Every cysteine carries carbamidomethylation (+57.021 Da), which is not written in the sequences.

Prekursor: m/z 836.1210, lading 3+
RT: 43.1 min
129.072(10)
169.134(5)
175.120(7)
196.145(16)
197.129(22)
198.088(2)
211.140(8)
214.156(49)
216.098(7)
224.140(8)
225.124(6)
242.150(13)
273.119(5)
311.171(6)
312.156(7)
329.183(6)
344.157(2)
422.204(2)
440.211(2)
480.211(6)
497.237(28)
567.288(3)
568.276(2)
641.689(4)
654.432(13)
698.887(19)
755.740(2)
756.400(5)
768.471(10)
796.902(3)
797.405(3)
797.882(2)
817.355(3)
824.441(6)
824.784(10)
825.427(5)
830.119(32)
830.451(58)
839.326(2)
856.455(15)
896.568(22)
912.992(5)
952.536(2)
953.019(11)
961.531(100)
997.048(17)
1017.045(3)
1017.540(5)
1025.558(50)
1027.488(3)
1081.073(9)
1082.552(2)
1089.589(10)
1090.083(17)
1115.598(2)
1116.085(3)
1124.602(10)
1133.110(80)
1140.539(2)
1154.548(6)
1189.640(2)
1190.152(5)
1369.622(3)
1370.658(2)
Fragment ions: 175.120 is y1; 654.432 is y6; 768.471 is y7; 896.568 is y8; 698.887 is y12 2+; 756.400 is y13 2+; 856.455 is y15 2+; 912.992 is y16 2+; 961.531 is y17 2+; 997.048 is y18 2+; 1025.558 is y19 2+; 1089.589 is y20 2+; 1133.110 is y21 2+; 755.740 is y21 3+; 1189.640 is y22 2+; 242.150 is b2; 329.183 is b3; 953.019 is y17-NH3 2+; 1017.045 is y19-NH3 2+; 1081.073 is y20-NH3 2+; 1124.602 is y21-NH3 2+; 224.140 is b2-H2O; 225.124 is b2-NH3; 311.171 is b3-H2O; 312.156 is b3-NH3; 440.211 is b4-NH3; 497.237 is b5-NH3; 567.288 is b6-H2O; 568.276 is b6-NH3; 214.156 is a2; 830.119 is precursor-H2O 3+; 830.451 is precursor-NH3 3+; 169.134 is internal PV-CO; 197.129 is internal PV; 198.088 is internal SQ-H2O; 216.098 is internal SQ; 273.119 is internal SQG; 344.157 is internal SQGA; 1017.540 is y19-NH3 2+ 13C; 1090.083 is y20 2+ 13C
Sequence: QISQGAPITVDRDNDKNPVVALR - almost certain
Elemental formula: C106H180N34O36
Mass error: +4.5 ppm
Matched intensity: 86%
Bond coverage: 14 of 22
Measured neutral mass: 2505.341 Da

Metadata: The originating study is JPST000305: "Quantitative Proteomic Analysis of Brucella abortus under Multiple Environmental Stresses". The sample under study is from Brucella abortus. Conditions of this sample: strain: 104-M; material: cells. Protease: trypsin. The spectra were recorded on Q Exactive.